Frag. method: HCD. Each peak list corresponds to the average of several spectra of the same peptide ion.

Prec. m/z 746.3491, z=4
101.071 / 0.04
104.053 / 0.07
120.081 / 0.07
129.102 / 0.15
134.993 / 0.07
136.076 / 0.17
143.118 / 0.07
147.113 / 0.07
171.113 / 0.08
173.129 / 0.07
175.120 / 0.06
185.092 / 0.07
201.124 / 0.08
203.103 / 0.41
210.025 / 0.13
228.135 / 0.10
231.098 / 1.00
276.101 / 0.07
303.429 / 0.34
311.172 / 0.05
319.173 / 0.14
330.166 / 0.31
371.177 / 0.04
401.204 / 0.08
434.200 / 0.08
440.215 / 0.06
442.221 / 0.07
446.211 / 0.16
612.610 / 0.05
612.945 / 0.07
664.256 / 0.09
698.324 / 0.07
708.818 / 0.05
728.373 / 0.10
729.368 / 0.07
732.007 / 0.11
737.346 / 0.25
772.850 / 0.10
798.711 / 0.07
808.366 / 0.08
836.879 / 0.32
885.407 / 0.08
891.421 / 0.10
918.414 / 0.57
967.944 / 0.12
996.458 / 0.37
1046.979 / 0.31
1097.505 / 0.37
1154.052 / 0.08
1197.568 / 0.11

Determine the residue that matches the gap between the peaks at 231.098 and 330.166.
Spacing 99.068 -> valine (V), residue mass 99.068.

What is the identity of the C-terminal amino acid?
Arginine, written R.

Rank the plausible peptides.
1) TEVAGMSLTTGVYGAAGHSSVDVKDDDGSR [firm, 99%]

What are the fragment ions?
imm M 104.053; imm Y 136.076; int VA-CO 143.118; int VA 171.113; int SL-CO 173.129; y1 175.120; int SL 201.124; a2 203.103; int VAG 228.135; b2 231.098; int GMS 276.101; y3 319.173; b3 330.166; b4 401.204; y4 434.200; b5-H2O 440.215; y8++ 446.211; y18+++ 612.610; y18+++ M+1 612.945; y6 664.256; y21+++ 698.324; y13++ 708.818; y22+++ 732.007; y15++ 772.850; y24+++ 798.711; y16++ 808.366; y17++ 836.879; y8 891.421; y18++ 918.414; y19++ 967.944; y20++ 996.458; y21++ 1046.979; y22++ 1097.505; y23++ 1154.052; y24++ 1197.568

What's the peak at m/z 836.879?
The ion y17++ accounts for m/z 836.879: the last 17 residues (GAAGHSSVDVKDDDGSR), charge 2+.

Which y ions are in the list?
y1, y3, y4, y6, y8, y13, y15, y16, y17, y18, y19, y20, y21, y22, y23 and y24.

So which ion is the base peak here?
The ion b2 gives the peak at m/z 231.098; it corresponds to the first 2 residues (TE), charge 1+.